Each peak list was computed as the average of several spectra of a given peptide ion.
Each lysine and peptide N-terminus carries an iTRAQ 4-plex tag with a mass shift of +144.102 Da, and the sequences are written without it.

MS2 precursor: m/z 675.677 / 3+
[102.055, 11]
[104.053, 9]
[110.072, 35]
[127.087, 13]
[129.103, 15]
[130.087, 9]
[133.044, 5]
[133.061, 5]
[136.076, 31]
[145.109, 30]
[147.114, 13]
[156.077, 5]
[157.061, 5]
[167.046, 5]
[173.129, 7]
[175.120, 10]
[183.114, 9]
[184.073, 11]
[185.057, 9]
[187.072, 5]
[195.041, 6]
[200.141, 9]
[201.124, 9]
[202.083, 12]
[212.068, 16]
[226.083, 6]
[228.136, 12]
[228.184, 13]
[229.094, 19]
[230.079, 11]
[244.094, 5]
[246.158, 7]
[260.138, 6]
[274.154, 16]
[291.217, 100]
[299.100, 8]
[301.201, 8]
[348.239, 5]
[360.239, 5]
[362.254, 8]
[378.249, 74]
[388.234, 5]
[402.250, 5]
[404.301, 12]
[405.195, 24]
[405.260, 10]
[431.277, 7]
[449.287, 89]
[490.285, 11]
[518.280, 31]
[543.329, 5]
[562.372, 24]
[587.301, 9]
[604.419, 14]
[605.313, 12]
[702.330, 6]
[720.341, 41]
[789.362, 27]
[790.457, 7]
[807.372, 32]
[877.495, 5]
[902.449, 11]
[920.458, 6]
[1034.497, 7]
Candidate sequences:
- EMLSDSLNNSNNIASK - very high
Modified residues: only the fixed ones
Matched intensity: 69%
Cleavages seen: 14 of 15
Annotated peaks: Imm-E (102.055); Imm-M (104.053); cleaved tag (145.109); internal LS-CO (173.129); internal LS-H2O (183.114); internal NS-H2O (184.073); internal LN-CO (200.141); internal LS (201.124); internal NS (202.083); internal LN (228.136); internal NN (229.094); a1 (246.158); b1 (274.154); y1 (291.217); y2-H2O (360.239); y2 (378.249); b2 (405.195); y3-H2O (431.277); y3 (449.287); a3 (490.285); b3 (518.280); y4 (562.372); b4-H2O (587.301); b4 (605.313); b5-H2O (702.330); b5 (720.341); b6-H2O (789.362); y6 (790.457); b6 (807.372); y7 (877.495); b7-H2O (902.449); b7 (920.458); b8 (1034.497)

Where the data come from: Material from Plasmodium falciparum was analysed. The spectra were recorded with HCD fragmentation.